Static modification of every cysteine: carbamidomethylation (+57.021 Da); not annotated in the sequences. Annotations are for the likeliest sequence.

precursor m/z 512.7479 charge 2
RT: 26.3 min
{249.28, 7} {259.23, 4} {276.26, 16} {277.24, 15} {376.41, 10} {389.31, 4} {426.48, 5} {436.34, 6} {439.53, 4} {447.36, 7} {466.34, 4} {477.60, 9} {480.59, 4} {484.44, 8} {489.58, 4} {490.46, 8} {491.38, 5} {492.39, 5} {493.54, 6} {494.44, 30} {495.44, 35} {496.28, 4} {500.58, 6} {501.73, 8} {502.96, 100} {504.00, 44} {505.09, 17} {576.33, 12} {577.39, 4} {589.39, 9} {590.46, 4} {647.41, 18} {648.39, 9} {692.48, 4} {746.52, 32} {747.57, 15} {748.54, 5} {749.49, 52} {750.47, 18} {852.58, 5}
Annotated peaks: 389.31 is y3, 749.49 is y6, 439.53 is y7²⁺, 276.26 is y2 or b2, 750.47 is y6 isotope
Top candidate: M(+15.99)QTQMLTR
Confidence: strong, 85%
Competing matches: FQCSLQNK (very weak, 5%)
More than one sequence is compatible with the scan.
Elemental formula: C40H73N13O14S2 | Monoisotopic mass: 1023.4841 Da | Error: -2.8 ppm | Backbone bonds with an ion: 3 of 7 | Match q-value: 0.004 | Cleavage: one end was not made by the enzyme

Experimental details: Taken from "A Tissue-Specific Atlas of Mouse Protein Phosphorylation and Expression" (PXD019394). Organism(s): Mus musculus. The sample: run type: fraction series; material: brain; extract: whole proteome, in-gel tryptic digest; fraction: 2. Proteolysis: trypsin. Spectra were recorded on LTQ Orbitrap using CID fragmentation. Low-resolution MS/MS; allow 0.5 m/z on fragment masses.